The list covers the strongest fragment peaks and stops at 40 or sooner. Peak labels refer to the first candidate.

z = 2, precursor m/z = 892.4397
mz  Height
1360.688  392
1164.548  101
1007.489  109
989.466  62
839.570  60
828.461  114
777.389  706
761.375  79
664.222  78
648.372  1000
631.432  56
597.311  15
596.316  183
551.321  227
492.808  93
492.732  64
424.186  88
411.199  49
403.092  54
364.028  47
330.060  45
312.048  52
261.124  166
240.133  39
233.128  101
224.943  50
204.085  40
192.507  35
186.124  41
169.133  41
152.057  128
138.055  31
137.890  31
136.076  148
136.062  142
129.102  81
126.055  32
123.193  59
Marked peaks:
m/z 777.389: y7
m/z 1360.688: y13
m/z 261.124: b2 +YP
m/z 424.186: b3 +Y
m/z 1007.489: b9
m/z 989.466: b9-H2O
m/z 233.128: a2
m/z 411.199: int. PGQQ
m/z 596.316: int. PGQQGK
m/z 136.076: imm. Y
Sequence: YPYPVSNSVPGQQGKY
How sure: fairly high, 90%
Next best: none in contention
Mods: none
Formula: C82H118N20O25
Monoisotopic mass: 1782.8577 Da
Precursor error: +4.0 ppm
Organism: Homo sapiens
Measured neutral mass: 1782.865 Da

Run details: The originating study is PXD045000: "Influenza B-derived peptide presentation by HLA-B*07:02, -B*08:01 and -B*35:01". The specimen is from Homo sapiens. Experimental condition: strain: C1R.B*35:01; material: B-lymphoblastoid cells; genotype: transfected with HLA-B*35:01; treatment: uninfected; extract: HLA class I peptides immunopurified with W6/32 antibody; fraction: pool 5. These are peptides measured without any protease digest. These spectra were measured on Q Exactive.